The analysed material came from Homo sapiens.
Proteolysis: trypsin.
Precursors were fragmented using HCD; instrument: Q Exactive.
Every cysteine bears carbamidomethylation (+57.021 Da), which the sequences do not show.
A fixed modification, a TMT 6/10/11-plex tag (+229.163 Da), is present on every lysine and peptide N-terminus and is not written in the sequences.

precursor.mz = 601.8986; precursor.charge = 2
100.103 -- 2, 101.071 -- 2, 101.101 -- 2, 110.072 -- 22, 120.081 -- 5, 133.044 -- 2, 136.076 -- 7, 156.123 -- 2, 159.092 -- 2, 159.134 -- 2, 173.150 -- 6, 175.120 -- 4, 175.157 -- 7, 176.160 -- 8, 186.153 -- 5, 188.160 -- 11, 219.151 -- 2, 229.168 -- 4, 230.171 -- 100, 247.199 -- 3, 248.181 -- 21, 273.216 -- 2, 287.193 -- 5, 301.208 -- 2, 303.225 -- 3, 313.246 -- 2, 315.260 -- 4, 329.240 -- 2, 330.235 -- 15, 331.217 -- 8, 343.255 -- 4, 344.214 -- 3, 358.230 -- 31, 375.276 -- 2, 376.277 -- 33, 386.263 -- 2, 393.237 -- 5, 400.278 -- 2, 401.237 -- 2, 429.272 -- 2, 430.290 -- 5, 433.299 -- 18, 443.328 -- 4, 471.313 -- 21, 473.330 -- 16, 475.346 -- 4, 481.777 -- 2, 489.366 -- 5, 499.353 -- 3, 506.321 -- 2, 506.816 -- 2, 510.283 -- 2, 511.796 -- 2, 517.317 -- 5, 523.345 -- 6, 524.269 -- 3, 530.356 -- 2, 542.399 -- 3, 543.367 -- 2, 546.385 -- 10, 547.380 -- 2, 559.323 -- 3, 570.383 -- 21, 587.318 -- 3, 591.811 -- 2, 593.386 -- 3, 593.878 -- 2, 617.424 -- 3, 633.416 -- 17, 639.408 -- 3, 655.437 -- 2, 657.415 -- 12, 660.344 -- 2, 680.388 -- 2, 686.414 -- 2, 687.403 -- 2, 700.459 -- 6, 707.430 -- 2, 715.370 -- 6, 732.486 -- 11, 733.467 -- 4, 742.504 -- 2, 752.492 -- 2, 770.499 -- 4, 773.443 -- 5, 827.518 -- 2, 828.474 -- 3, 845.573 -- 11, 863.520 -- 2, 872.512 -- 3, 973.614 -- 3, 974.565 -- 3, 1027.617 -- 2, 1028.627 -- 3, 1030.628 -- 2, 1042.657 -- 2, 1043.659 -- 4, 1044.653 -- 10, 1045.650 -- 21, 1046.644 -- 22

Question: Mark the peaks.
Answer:
  376.277 y1
  433.299 y2
  546.385 y3
  633.416 y4
  732.486 y5
  845.573 y6
  358.230 b1
  471.313 b2
  570.383 b3
  657.415 b4
  770.499 b5
  827.518 b6
  639.408 b4-H2O
  752.492 b5-H2O
  330.235 a1
  742.504 a5
  593.386 precursor-NH3 2+
  101.071 imm(Q)
  230.171 intact tag

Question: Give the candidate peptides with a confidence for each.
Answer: QLVSIGK, 0.99

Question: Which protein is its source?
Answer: Endoplasmic reticulum aminopeptidase 1 (ERAP1, Q9NZ08), residues 645 to 651.